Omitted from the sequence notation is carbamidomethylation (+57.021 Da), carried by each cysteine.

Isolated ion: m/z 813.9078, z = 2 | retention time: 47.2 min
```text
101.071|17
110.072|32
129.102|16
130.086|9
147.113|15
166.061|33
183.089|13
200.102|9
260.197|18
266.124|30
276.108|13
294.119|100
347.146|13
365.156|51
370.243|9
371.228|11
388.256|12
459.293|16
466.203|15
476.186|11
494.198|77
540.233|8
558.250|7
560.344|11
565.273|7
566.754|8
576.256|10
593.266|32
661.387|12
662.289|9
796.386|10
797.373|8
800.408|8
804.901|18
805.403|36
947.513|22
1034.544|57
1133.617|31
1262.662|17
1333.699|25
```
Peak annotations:
- y(1)+ +K, 147.113
- y(2)+ +L, 260.197
- y(3)+ +Q, 388.256
- y(4)+ +A, 459.293
- y(5)+ +T, 560.344
- y(6)+ +T, 661.387
- y(9)+ +GTQ, 947.513
- y(10)+ +S, 1034.544
- y(11)+ +V, 1133.617
- y(12)+ +E, 1262.662
- y(13)+ +A, 1333.699
- b(1)+ +[Formyl]-H, 166.061
- b(2)+ +Q, 294.119
- b(3)+ +A, 365.156
- b(4)+ +E, 494.198
- b(5)+ +V, 593.266
- y(1)-H2O+, 129.102
- y(1)-NH3+, 130.086
- y(3)-H2O+, 370.243
- y(3)-NH3+, 371.228
- b(2)-H2O+, 276.108
- b(3)-H2O+, 347.146
- b(4)-H2O+, 476.186
- b(6)-H2O+, 662.289
- b(11)-NH3++, 576.256
- a(2)+, 266.124
- a(4)+, 466.203
- a(5)+, 565.273
- parent-H2O++, 804.901
- int. QA, 200.102
- imm Q, 101.071
- imm H, 110.072
Proposed sequence: [Formyl]-HQAEVSGTQTTAQLK (90%)
Modifications: formylation on the N-terminus
Chemical formula: C67H111N21O26
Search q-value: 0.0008
From protein: Neuronal cell adhesion molecule (Nrcam, Q810U4)
Residues: 690-704
Precursor neutral mass: 1625.801 Da
Residues whose order the peaks leave open: G7-Q9

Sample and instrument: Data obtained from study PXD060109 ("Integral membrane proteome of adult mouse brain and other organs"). Taxon: Mus musculus. Sample details: genotype: wild type; material: forebrain; extract: integral membrane fraction (carbonate-extracted); time: adult. Proteolysis was carried out with trypsin.